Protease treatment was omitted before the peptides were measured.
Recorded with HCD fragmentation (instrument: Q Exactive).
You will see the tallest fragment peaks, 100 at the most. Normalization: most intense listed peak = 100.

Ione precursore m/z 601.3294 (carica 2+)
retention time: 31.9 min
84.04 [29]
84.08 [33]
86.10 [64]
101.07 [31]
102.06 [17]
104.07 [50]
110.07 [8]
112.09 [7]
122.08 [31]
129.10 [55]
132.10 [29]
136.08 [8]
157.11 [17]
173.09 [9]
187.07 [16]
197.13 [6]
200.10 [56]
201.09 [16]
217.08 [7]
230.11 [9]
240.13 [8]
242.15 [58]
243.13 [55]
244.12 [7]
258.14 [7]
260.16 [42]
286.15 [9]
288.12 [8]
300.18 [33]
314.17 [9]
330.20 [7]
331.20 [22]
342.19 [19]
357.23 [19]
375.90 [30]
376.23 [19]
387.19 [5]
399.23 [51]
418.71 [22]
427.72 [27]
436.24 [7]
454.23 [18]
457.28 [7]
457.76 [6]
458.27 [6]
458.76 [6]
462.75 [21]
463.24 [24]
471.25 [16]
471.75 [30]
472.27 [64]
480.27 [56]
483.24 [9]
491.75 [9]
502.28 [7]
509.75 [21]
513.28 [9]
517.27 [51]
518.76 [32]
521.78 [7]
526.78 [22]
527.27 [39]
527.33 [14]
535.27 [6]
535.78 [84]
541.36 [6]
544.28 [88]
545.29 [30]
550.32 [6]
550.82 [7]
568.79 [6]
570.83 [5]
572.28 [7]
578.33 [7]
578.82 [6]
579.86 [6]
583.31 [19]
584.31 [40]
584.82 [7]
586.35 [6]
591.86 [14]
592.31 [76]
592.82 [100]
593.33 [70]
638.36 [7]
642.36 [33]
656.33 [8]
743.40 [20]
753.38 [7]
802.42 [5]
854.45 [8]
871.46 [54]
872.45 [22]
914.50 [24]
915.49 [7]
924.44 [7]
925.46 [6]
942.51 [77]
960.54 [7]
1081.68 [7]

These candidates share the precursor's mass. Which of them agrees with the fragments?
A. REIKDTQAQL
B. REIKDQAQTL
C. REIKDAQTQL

A.

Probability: 0.99
Interpreted peaks: 84.04 [immonium E-H2O], 84.08 [immonium K-NH3], 86.10 [immonium L/I], 101.07 [immonium Q], 102.06 [immonium E], 112.09 [immonium R-NH3], 132.10 [y1], 242.15 [y2-H2O], 243.13 [y2-NH3], 260.16 [y2], 286.15 [b2], 314.17 [y3-NH3], 331.20 [y3], 399.23 [b3], 427.72 [b7-NH3++], 436.24 [b7++], 458.76 [y8++], 462.75 [b8-H2O++], 463.24 [b8-NH3++], 471.75 [b8++], 526.78 [b9-H2O++], 527.27 [b9-NH3++], 527.33 [b4], 535.78 [b9++], 592.82 [p-NH3++], 642.36 [b5], 743.40 [b6], 871.46 [b7], 914.50 [a8], 925.46 [b8-NH3], 942.51 [b8]